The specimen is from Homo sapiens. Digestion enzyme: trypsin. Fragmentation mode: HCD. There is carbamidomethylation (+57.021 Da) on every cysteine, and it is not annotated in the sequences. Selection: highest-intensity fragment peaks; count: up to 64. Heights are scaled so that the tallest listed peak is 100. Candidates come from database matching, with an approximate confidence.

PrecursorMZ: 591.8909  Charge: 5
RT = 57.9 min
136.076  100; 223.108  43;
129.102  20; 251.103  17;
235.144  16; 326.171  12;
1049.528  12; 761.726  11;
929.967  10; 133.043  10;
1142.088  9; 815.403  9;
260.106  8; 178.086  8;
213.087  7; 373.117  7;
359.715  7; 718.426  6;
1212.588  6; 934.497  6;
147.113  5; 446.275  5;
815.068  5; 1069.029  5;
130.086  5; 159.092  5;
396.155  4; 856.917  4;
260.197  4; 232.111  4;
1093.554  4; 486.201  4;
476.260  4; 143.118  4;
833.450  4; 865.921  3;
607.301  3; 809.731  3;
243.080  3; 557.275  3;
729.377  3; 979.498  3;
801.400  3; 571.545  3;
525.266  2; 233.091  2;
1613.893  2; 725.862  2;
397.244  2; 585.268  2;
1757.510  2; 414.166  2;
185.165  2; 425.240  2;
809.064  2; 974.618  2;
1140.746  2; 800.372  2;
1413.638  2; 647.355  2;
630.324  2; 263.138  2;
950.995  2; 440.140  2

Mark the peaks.
147.11 -> y1 +K; 260.20 -> y2 +I; 446.28 -> y3 +W; 718.43 -> y6 +GSK; 359.72 -> y6^2; 833.45 -> y7 +D; 934.50 -> y8 +T; 1049.53 -> y9 +D; 525.27 -> y9^2; 1212.59 -> y10 +Y; 801.40 -> y13^2 +FNK; 865.92 -> y14^2 +E; 929.97 -> y15^2 +K; 979.50 -> y16^2 +V; 1093.55 -> y18^2 +DL; 729.38 -> y18^3; 1142.09 -> y19^2 +P; 761.73 -> y19^3; 815.07 -> y20^3 +C; 251.10 -> b2 +YS; 414.17 -> b3 +Y; 129.10 -> y1-H2O; 130.09 -> y1-NH3; 856.92 -> y14-H2O^2; 233.09 -> b2-H2O; 396.16 -> b3-H2O; 223.11 -> a2; 213.09 -> PD internal; 232.11 -> VC-CO internal; 235.14 -> YV-CO internal; 260.11 -> VC internal; 263.14 -> YV internal; 326.17 -> PDL internal; 373.12 -> CPD internal; 425.24 -> PDLV internal; 486.20 -> CPDL internal; 133.04 -> C(cam) immonium; 136.08 -> Y immonium; 159.09 -> W immonium; 815.40 -> y20^3 M+1

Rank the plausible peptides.
* YSYVCPDLVKEFNKYDTDGSKWIK - 99%

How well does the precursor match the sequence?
+0.7 ppm, based on a calculated m/z of 591.8905.

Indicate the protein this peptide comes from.
Actin-related protein 3 (ACTR3, P61158), residues 231 to 254.

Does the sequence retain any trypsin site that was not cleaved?
3, after K10, K14 and K21.

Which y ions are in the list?
y1, y2, y3, y6, y7, y8, y9, y10, y13, y14, y15, y16, y18, y19 and y20.